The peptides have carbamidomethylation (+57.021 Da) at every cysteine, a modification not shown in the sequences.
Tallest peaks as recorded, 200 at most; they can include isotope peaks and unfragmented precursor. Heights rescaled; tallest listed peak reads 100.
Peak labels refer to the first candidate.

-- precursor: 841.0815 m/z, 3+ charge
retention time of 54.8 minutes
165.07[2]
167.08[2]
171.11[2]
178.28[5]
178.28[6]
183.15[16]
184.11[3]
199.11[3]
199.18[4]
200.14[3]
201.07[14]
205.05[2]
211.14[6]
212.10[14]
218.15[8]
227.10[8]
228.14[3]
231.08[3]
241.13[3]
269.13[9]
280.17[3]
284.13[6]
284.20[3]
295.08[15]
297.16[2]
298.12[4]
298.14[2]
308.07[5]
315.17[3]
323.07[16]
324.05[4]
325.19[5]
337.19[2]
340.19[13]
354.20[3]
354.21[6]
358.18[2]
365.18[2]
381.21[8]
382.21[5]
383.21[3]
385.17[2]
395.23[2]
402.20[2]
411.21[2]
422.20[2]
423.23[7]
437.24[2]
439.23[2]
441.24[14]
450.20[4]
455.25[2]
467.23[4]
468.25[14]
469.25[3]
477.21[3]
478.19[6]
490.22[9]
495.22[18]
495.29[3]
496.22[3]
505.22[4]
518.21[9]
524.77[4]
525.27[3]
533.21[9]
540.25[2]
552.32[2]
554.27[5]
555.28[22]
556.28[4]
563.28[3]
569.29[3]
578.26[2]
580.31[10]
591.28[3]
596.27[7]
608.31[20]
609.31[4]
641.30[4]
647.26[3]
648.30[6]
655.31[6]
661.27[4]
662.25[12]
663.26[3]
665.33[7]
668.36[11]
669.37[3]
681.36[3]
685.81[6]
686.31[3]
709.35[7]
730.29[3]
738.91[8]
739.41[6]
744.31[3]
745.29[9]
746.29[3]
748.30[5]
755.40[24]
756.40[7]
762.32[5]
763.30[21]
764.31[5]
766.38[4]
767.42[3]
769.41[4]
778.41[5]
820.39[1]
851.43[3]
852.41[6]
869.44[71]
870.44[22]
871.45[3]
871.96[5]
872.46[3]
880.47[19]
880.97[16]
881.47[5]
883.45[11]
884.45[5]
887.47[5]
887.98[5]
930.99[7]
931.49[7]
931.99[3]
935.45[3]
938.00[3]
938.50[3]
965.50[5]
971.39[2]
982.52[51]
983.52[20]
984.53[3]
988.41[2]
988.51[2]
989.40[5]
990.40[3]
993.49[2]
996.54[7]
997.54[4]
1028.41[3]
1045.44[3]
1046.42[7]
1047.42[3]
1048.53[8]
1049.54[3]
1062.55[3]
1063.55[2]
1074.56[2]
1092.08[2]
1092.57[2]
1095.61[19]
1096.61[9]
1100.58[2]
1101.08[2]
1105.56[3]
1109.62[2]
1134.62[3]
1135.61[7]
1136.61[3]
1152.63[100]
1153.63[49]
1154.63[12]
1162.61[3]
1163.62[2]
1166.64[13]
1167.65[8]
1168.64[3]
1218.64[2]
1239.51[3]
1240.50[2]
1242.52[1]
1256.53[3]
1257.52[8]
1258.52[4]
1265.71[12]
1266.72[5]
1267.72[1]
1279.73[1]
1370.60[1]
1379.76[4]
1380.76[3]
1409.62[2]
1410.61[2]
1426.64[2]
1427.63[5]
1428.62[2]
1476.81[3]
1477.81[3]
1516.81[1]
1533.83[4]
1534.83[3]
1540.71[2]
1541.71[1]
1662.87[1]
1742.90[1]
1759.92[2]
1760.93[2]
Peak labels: y2 218.15 | y3 381.21 | y5 569.29 | y7 769.41 | y8 883.45 | y9 996.54 | y10 1109.62 | y11 1166.64 | y12 1279.73 | y17(2+) 887.47 | y18(2+) 938.00 | b2 308.07 | b4 518.21 | b5 647.26 | b6 748.30 | b11 1242.52 | y2-H2O 200.14 | b6-H2O 730.29 | a4 490.22 | y8+i 884.45 | y17(2+)+i 887.98 | y18(2+)+i 938.50 | y9+i 997.54 | y11+i 1167.65 | y11+2i 1168.64
Candidate: M[Oxidation]CPIETPEGPNIGLINSLSTYAK - probable, 85%
Modifications: oxidation on M1
Formula: C109H177N27O37S2
Calculated mass: 2520.2240 Da
Matched intensity: 10%
Bond coverage: 13 of 22
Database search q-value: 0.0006
Precursor neutral mass: 2520.223 Da

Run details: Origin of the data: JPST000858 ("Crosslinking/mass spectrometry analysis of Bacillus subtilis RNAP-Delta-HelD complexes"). Experimental condition: organism: Bacillus subtilis; material: purified RNA polymerase complex; genotype: RNAP from helD and rpoE (delta) deletion strain; treatment: delta and HelD added; extract: SEC-enriched crosslinked peptides; fraction: SEC fraction 6. Digestion of the proteins employed trypsin. MS used: Orbitrap Fusion Lumos.